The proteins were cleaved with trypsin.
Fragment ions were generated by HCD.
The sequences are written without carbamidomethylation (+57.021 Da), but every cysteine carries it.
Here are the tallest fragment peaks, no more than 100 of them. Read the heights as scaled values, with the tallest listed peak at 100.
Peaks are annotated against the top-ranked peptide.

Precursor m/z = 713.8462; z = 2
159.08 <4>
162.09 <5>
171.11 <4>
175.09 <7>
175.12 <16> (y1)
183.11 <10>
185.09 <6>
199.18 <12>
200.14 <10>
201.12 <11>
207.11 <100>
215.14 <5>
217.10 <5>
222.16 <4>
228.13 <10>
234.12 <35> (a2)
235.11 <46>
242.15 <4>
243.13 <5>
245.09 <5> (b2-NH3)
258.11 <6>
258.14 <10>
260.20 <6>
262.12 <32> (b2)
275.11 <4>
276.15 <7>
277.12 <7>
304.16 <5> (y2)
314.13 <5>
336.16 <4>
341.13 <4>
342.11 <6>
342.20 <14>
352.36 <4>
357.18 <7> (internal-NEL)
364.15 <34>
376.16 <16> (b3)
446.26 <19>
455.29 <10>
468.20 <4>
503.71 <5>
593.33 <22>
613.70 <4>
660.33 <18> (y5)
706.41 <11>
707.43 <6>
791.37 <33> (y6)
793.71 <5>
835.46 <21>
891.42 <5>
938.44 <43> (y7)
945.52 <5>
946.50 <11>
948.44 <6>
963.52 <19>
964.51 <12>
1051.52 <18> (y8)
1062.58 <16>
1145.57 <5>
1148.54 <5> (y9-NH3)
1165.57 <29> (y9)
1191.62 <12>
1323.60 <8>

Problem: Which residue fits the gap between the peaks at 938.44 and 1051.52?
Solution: Spacing 113.08 -> leucine or isoleucine (L/I), residue mass 113.08.

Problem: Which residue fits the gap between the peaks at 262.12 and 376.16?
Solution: Observed 114.04, residue mass 114.04, matched to asparagine (N).

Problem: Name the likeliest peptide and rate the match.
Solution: {"NFNLFMNELER": 0.99}
Probable co-eluting peptide: SFEVQEIFGIEK/2 at m/z 713.37, with b2 235.11, y2 276.15, b3 364.15, y4 446.26, y5 593.33, y6 706.41, y7 835.46, y8 963.52, y9 1062.58, y10 1191.62